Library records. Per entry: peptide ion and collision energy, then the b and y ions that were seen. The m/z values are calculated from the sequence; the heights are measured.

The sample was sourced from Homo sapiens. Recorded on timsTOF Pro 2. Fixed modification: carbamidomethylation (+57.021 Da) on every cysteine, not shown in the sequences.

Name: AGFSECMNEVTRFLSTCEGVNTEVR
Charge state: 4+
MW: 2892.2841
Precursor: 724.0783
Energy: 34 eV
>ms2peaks
1164.531[523] y(10)+
884.936[547] y(15)++
774.410[678] y(7)+
618.321[999] y(5)+
276.134[369] b(3)+
//

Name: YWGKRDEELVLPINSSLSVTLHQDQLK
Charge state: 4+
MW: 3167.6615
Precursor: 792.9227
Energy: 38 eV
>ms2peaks
1569.823[102] y(14)+
1389.716[143] b(11)+
1281.716[112] y(11)+
1276.632[122] b(10)+
1177.564[214] b(9)+
1168.632[469] y(10)+
1081.600[102] y(9)+
982.532[102] y(8)+
935.437[367] b(7)+
890.484[377] y(16)++
881.484[540] y(7)+
857.452[469] b(14)++
841.957[245] y(15)++
806.394[398] b(6)+
785.415[744] y(14)++
768.400[214] y(6)+
743.888[245] b(12)++
728.394[591] y(13)++
695.362[775] b(11)++
638.820[622] b(10)++
631.341[520] y(5)+
589.285[683] b(9)++
584.820[999] y(10)++
541.304[612] y(9)++
532.743[357] b(8)++
503.282[204] y(4)+
388.255[550] y(3)+
//

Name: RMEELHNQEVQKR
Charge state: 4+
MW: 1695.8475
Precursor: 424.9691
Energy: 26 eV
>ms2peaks
910.420[223] b(7)+
901.485[329] y(7)+
796.377[200] b(6)+
787.442[212] y(6)+
770.880[65] y(12)++
659.383[65] y(5)+
659.318[999] b(5)+
584.264[488] b(9)++
546.234[917] b(4)+
530.341[840] y(4)+
519.776[458] y(8)++
519.743[400] b(8)++
455.714[922] b(7)++
451.246[259] y(7)++
431.272[893] y(3)+
417.191[370] b(3)+
398.692[558] b(6)++
303.214[123] y(2)+
288.149[323] b(2)+
//